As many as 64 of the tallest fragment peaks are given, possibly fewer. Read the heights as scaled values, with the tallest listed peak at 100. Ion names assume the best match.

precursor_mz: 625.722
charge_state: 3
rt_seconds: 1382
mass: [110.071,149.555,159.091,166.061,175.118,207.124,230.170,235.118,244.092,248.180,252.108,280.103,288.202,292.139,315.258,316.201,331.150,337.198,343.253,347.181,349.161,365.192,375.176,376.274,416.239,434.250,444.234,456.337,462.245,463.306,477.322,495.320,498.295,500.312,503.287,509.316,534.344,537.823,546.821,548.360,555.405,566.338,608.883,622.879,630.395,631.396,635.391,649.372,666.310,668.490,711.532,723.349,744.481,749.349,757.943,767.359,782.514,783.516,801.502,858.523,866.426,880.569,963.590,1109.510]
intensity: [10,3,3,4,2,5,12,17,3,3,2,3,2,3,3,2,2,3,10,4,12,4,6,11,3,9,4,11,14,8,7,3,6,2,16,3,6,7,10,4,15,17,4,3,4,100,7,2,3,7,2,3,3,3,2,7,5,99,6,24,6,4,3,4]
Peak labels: y1 +K[TMT6plex] 376.274, y2 +S 463.306, y3 +A 534.344, y4 +P 631.396, y4++ 316.201, y5 +I 744.481, y6 +G 801.502, y7 +G 858.523, y8++ +H 498.295, y9++ +P 546.821, b1 +[TMT6plex]-I 343.253, b2 +I 456.337, b3 +V 555.405, b4 +I 668.490, b5 +D 783.516, b6 +P 880.569, b7++ +H 509.316, b8++ +G 537.823, b9++ +G 566.338, b10++ +I 622.879, y13-H2O++ 757.943, b7-H2O++ 500.312, a1 315.258, internal-PH-CO 207.124, internal-PH 235.118, internal-HGG 252.108, internal-PHG 292.139, internal-PHGG 349.161, internal-HGGI 365.192, internal-PHGGI 462.245, imm. H 110.071, whole tag 230.170
Putative peptide: [TMT6plex]-IIVIDPHGGIPASK[TMT6plex]
Match probability: 0.99
Other contenders: none
Chemical formula: C81[13C]8H149N19[15N]2O22
Calculated monoisotopic mass: 1874.1395 Da
Cleavages seen: 13 of 13
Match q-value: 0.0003
Protein's organism: Chaetomium thermophilum
Order not shown by the fragments: none

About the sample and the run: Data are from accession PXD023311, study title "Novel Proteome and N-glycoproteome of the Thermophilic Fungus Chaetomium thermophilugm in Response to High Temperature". The sample was taken from Thermochaetoides thermophila. Conditions of this sample: strain: CGMCC 3.17990; material: mycelium; medium: CCM medium; time: 3 days growth; temperature: 30, 50 and 55 °C mixed in one TMT set; fraction: 17. The digest was prepared with trypsin. How were the spectra acquired? On Q Exactive Plus, using HCD.